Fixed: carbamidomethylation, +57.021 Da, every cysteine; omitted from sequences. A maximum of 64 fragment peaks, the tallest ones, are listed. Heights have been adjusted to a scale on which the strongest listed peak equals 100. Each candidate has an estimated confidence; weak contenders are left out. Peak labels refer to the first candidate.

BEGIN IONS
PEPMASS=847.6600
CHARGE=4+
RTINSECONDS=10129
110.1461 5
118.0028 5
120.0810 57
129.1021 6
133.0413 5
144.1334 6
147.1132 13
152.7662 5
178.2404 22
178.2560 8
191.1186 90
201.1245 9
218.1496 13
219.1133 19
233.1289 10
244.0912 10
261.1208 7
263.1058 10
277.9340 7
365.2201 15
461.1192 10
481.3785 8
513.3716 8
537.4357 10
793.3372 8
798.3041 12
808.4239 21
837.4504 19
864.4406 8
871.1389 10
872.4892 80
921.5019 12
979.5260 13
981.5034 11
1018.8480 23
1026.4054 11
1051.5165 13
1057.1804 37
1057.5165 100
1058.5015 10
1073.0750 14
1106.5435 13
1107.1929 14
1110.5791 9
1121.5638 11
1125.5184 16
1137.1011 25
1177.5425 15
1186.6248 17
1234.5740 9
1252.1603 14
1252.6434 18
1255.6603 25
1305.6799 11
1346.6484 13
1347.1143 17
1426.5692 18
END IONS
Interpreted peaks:
y1 +K	147.1132
y2 +A	218.1496
y3 +F	365.2201
y7	808.4239
y8 +I	921.5019
y15(2+)	872.4892
y17(2+) +VD	979.5260
y20(2+) +EGE	1137.1011
y21(2+) +V	1186.6248
y23(2+) +TH	1305.6799
y27(3+)	1018.8480
y28(3+) +D	1057.1804
b2 +AF	219.1133
b21(2+)	1177.5425
y1-H2O	129.1021
y2-NH3	201.1245
a2	191.1186
int. FD	263.1058
int. DDDD	461.1192
F immonium	120.0810
y28(3+) 13C	1057.5165
Top hit: AFDDDDVTHVEGEVDPVRDLEIISNELFAK
Estimated probability: 0.90
Explained intensity: 60%; Protein match: Obg-like ATPase 1 (ola-1, P91917); Location: 125-154; Species: Caenorhabditis elegans; Measured neutral mass: 3386.611 Da; Stretches of unproven order: A1-F2, D4-V7, T8-H9, E11-E13, V14-D15, P16-E21, S24-L27

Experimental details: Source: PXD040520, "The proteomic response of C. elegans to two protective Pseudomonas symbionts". Organism of origin: Caenorhabditis elegans. Recorded for this sample: material: whole body; genotype: wild type; treatment: Escherichia coli OP50 (control); time: 12 h post L4 (young adult); medium: peptone-free medium plates. The peptides result from digestion with trypsin. Recorded with HCD fragmentation (instrument: Orbitrap Fusion Lumos).